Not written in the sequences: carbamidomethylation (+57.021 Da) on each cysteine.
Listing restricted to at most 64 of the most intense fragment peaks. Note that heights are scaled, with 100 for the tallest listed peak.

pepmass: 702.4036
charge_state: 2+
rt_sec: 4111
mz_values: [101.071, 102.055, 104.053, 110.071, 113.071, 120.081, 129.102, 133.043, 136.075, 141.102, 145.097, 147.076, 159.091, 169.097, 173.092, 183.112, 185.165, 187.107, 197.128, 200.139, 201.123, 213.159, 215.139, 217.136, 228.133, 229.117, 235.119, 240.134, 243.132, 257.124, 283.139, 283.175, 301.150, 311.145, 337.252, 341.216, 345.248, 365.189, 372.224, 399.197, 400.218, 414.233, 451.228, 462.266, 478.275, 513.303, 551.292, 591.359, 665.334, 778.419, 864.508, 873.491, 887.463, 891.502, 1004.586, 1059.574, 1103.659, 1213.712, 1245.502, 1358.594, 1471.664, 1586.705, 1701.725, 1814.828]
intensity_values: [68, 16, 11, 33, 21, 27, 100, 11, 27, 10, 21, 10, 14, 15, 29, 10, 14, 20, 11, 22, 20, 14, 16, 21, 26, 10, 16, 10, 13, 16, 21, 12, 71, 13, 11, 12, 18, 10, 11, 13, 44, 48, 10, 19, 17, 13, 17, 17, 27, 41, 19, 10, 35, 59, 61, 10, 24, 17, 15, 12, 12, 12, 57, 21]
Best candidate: TAQVIILNHPGQI 0.99
PTMs: none
Intensity explained: 43%
Bonds covered: 8 of 12
Peak assignments:
414.233,y4+
551.292,y5+ +H
665.334,y6+ +N
778.419,y7+ +L
891.502,y8+ +I
1004.586,y9+ +I
1103.659,y10+ +V
173.092,b2+ +TA
301.150,b3+ +Q
400.218,b4+ +V
513.303,b5+ +I
243.132,y2-NH3+
283.139,b3-H2O+
145.097,a2+
372.224,a4+
341.216,int(QVI)
478.275,int(ILNH)
101.071,Q immonium
110.071,H immonium

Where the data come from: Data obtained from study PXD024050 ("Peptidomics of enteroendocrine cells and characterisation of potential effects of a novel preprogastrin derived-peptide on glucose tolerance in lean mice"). Organism: Mus musculus. Data were acquired on peptides that had not been treated with a protease. Note that the instrument was Q Exactive.